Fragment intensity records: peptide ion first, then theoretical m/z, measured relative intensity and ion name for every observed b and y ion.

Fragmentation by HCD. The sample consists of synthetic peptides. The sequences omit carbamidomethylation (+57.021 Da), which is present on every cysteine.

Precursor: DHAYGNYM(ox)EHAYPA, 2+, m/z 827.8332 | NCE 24
- 187.108 | 4700 y2
- 253.093 | 3501 b2
- 324.130 | 2900 b3
- 350.171 | 1400 y3
- 487.194 | 1000 b4
- 544.215 | 300 b5
- 558.267 | 200 y5
- 617.733 | 1000 b10(2+)
- 653.251 | 3799 b11(2+)
- 658.258 | 200 b6
- 734.783 | 10000 b12(2+)
- 770.320 | 500 y13(2+)
- 783.309 | 400 b13(2+)
- 834.345 | 200 y7
- 1097.399 | 300 b9
- 1111.451 | 200 y9
- 1168.473 | 700 y10
- 1234.458 | 200 b10
- 1305.495 | 600 b11
- 1331.536 | 700 y11
- 1402.573 | 500 y12
- 1468.559 | 900 b12

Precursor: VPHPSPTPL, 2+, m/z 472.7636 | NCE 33
- 132.102 | 200 y1
- 197.128 | 100 b2
- 229.155 | 10000 y2
- 334.187 | 2200 b3
- 431.240 | 200 b4
- 518.272 | 600 b5
- 611.340 | 100 y6
- 716.373 | 3000 b7

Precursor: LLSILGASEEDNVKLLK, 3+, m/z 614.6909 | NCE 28
- 147.113 | 800 y1
- 227.175 | 3799 b2
- 260.197 | 600 y2
- 314.207 | 2000 b3
- 373.281 | 600 y3
- 415.261 | 100 y7(2+)
- 427.292 | 700 b4
- 501.376 | 600 y4
- 540.376 | 200 b5
- 544.303 | 300 y9(2+)
- 587.819 | 1300 y10(2+)
- 600.444 | 100 y5
- 623.338 | 1000 y11(2+)
- 651.849 | 6802 y12(2+)
- 708.391 | 7798 y13(2+)
- 714.487 | 400 y6
- 764.933 | 1400 y14(2+)
- 808.449 | 10000 y15(2+)
- 829.514 | 600 y7
- 864.991 | 1100 y16(2+)
- 958.557 | 800 y8
- 1087.599 | 500 y9
- 1174.631 | 1100 y10
- 1245.668 | 300 y11
- 1302.690 | 900 y12
- 1415.774 | 300 y13
- 1469.785 | 100 b14

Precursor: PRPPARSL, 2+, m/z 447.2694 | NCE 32
- 132.102 | 1945 y1
- 219.134 | 3611 y2
- 254.161 | 3889 b2
- 272.166 | 555 y5(2+)
- 320.692 | 5278 y6(2+)
- 338.206 | 5557 b6(2+)
- 351.214 | 833 b3
- 381.722 | 3611 b7(2+)
- 519.304 | 4722 b5
- 543.325 | 3611 y5
- 640.378 | 10000 y6